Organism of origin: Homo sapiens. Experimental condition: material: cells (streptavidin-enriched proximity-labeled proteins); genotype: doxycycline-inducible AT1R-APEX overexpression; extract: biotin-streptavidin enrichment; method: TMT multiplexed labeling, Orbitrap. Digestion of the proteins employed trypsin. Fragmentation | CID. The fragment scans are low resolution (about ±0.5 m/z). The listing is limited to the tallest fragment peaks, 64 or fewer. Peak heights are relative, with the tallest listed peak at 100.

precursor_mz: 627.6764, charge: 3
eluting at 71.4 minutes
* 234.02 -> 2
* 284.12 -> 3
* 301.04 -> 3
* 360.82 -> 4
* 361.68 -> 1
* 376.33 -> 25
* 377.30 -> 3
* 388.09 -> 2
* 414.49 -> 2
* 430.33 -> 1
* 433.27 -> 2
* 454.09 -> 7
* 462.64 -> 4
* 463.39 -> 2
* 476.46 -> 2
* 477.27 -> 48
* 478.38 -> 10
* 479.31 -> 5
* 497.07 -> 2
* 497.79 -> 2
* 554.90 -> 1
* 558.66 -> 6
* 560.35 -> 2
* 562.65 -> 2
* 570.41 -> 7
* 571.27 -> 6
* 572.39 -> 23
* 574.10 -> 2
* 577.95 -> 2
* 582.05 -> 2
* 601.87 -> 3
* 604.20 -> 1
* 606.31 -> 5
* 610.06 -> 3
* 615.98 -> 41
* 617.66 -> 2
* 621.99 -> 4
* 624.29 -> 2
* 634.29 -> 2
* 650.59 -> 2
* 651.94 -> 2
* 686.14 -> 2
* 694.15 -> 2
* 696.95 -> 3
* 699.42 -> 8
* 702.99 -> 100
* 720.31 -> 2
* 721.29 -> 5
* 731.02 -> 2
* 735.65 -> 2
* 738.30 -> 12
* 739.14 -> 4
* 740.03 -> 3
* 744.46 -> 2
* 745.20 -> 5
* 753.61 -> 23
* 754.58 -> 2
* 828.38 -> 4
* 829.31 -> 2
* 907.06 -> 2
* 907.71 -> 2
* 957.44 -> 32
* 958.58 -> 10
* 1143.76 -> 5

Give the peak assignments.
702.99 = b9²⁺, 477.27 = y2, 957.44 = b6, 376.33 = y1, 572.39 = b7²⁺, 753.61 = b10²⁺, 738.30 = y4, 478.38 = y2 M+1, 958.58 = b6 M+1, 699.42 = b4, 570.41 = b3, 721.29 = y4-NH3, 1143.76 = b7, 606.31 = y3-H2O, 828.38 = b5, 739.14 = y4 M+1, 462.64 = y5²⁺, 377.30 = y1 M+1, 744.46 = b10-H2O²⁺, 720.31 = y4-H2O, 829.31 = b5 M+1

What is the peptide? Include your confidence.
(+229.16)-NLLEEEWNFTK(+229.16) (99%)

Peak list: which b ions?
b3, b4, b5, b6, b7, b9 and b10.

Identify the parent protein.
Mitogen-activated protein kinase kinase kinase 4 (MAP3K4, Q9Y6R4), residues 724 to 734.

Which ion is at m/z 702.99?
Peak at m/z 702.99, assigned b9²⁺: the first 9 residues (NLLEEEWNF), charge 2+.

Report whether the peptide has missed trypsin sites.
No missed sites.